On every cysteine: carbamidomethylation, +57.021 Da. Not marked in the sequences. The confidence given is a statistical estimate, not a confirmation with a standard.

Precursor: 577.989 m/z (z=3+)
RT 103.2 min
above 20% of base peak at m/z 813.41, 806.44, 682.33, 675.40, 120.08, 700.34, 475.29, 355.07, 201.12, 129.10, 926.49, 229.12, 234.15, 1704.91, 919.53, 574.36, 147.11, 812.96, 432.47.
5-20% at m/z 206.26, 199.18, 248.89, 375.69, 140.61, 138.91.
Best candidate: DRGNVASLIMTVLQSK (almost certain)
Elemental formula: C73H130N22O24S
Monoisotopic mass: 1730.9349 Da
Matched intensity: 69%
Cleavages seen: 8 of 15
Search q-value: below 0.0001
Protein's organism: Mus musculus
Measured neutral mass: 1730.945 Da
Residues whose order the peaks leave open: D1-S7, L13-Q14
What each peak is:
y1-H2O	129.10
y1	147.11
internal SL	201.12
y2	234.15
y4	475.29
y5	574.36
y6	675.40
b7-H2O	682.33
b7	700.34
y7	806.44
b8	813.41
y8	919.53
b9	926.49

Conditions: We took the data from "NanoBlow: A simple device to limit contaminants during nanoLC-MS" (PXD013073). Biological source: Mus musculus. Sample details: material: brain tryptic digest; dose: 100 ng peptide injected. The sample was digested using trypsin. MS2 spectra: HCD, acquired on Q Exactive.